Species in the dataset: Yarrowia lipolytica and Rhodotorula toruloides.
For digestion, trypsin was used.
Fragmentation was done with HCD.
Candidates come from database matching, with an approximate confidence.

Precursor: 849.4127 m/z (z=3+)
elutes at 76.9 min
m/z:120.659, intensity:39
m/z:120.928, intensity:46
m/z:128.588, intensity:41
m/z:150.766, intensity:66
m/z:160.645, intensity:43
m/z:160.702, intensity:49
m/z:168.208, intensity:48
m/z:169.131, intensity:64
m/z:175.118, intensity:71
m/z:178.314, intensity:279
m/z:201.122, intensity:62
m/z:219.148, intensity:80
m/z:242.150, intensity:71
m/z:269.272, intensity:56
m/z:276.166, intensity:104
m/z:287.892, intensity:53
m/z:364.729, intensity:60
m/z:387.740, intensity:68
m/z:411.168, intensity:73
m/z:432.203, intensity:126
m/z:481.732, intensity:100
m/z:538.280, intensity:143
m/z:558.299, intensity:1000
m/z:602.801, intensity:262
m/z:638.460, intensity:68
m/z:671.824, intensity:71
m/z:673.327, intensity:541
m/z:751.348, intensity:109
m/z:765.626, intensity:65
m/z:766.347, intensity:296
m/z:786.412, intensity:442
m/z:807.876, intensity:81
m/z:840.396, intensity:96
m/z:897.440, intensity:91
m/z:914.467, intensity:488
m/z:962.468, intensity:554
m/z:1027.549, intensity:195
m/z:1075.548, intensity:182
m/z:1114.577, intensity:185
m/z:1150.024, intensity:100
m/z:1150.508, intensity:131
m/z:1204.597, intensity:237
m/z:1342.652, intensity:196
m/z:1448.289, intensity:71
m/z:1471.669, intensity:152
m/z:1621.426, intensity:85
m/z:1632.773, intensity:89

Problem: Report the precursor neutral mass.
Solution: 2545.216 Da, which is the difference m/z − 1.00728 multiplied by 3.

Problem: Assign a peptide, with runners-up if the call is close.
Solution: NAHAGLSDPVLEC(nem)SLQLDPNATR - 99%

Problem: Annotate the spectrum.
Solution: 558.299 y5, 962.468 b10, 673.327 y6, 914.467 y8, 786.412 y7, 766.347 b8, 602.801 b12²⁺, 1204.597 b12, 1342.652 y11, 1027.549 y9, 1114.577 y10, 1075.548 b11, 1471.669 y12, 538.280 b11²⁺, 432.203 b9²⁺, 751.348 b14-H2O²⁺, 276.166 y2, 481.732 b10²⁺, 897.440 y8-NH3, 1632.773 b15, 807.876 b15-H2O²⁺, 242.150 int LQ, 671.824 y11²⁺, 175.118 y1, 201.122 int LS

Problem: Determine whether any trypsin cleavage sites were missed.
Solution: Missed sites: 0.

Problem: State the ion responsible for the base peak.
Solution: m/z 558.299 is due to y5, that is, the last 5 residues (PNATR), charge 1+.

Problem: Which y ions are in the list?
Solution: y1, y2, y5, y6, y7, y8, y9, y10, y11 and y12.

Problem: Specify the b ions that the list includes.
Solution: b8, b9, b10, b11, b12 and b15.